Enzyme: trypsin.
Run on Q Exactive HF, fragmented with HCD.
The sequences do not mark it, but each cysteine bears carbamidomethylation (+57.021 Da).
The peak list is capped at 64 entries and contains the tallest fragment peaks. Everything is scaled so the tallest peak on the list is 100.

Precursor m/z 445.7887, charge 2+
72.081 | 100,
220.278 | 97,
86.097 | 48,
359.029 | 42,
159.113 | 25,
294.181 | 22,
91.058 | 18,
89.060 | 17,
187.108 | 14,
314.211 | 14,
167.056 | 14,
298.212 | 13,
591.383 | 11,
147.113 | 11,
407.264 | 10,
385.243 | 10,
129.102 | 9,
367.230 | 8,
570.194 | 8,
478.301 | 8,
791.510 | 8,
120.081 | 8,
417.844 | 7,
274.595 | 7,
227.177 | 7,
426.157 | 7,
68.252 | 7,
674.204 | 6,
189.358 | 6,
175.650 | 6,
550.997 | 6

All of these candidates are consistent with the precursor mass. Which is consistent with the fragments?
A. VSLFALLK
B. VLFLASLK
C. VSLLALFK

Answer: C, VSLLALFK. In terms of matched b and y ions, the counts are 4 for A, 2 for B and 7 for C.

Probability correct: 99%
Assignments: 72.08: imm(V) | 86.10: imm(L/I) | 120.08: imm(F) | 129.10: y(1)-18 | 147.11: y(1) | 159.11: a(2) | 187.11: b(2) | 227.18: LL internal | 294.18: y(2) | 298.21: LLA internal | 385.24: SLLA internal | 407.26: y(3) | 478.30: y(4) | 591.38: y(5) | 791.51: y(7)